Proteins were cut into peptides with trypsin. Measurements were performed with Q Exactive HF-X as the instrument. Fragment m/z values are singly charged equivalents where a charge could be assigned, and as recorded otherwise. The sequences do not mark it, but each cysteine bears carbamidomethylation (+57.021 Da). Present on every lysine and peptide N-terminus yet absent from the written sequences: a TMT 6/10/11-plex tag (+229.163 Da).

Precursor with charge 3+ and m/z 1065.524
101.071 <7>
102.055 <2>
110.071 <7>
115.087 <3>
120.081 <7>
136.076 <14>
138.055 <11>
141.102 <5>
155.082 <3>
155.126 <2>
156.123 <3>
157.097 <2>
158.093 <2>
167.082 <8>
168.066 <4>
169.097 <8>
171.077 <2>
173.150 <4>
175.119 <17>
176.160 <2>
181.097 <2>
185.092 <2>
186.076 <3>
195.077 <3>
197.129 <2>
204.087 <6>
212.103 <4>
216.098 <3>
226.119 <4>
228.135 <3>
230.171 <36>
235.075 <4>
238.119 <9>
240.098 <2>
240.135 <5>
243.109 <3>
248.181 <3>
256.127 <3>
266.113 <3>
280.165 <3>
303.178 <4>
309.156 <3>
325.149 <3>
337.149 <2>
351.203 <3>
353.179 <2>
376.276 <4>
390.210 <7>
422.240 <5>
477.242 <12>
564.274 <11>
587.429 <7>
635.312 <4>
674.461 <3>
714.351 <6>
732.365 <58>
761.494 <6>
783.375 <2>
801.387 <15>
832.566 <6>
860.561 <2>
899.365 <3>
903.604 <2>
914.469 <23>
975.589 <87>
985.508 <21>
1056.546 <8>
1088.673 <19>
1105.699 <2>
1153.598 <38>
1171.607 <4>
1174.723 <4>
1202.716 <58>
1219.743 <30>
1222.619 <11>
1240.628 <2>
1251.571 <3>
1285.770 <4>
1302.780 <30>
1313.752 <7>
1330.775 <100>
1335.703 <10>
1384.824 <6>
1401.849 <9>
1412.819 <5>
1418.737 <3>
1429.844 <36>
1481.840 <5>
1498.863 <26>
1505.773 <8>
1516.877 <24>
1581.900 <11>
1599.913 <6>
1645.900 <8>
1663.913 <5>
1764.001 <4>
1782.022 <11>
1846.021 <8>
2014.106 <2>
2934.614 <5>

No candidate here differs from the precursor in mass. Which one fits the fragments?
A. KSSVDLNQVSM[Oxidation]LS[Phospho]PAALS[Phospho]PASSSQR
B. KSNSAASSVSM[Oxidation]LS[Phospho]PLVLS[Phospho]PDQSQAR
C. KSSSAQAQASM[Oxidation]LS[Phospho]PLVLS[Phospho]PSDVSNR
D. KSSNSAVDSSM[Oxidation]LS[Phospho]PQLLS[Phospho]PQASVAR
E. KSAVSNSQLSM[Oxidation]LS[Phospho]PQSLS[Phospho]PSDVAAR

A

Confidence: 98%
Ion assignments: 101.071 (immonium Q) | 141.102 (int PA-28) | 158.093 (y1-17) | 169.097 (int PA) | 175.119 (y1) | 216.098 (int SQ) | 228.135 (int LN) | 230.171 (tag ion) | 235.075 (int SM[Oxidation]) | 238.119 (int PAS-18) | 240.135 (int PAA) | 243.109 (int NQ) | 256.127 (int PAS) | 303.178 (y2) | 309.156 (y6-18^2+) | 390.210 (y3) | 477.242 (y4) | 564.274 (y5) | 587.429 (b1) | 635.312 (y6) | 674.461 (b2) | 714.351 (y7-18) | 732.365 (y7) | 761.494 (b3) | 801.387 (y8-98) | 832.566 (a4) | 860.561 (b4) | 899.365 (y8) | 914.469 (y9-98) | 975.589 (b5) | 985.508 (y10-98) | 1056.546 (b15^2+) | 1088.673 (b6) | 1153.598 (y12-98) | 1174.723 (a7) | 1202.716 (b7) | 1251.571 (y12) | 1302.780 (a8) | 1313.752 (b8-17) | 1330.775 (b8) | 1401.849 (a9) | 1412.819 (b9-17) | 1429.844 (b9) | 1498.863 (b10-18) | 1516.877 (b10) | 1599.913 (b11-64) | 1645.900 (b11-18) | 1663.913 (b11) | 1846.021 (b13-98) | 2014.106 (b15-98)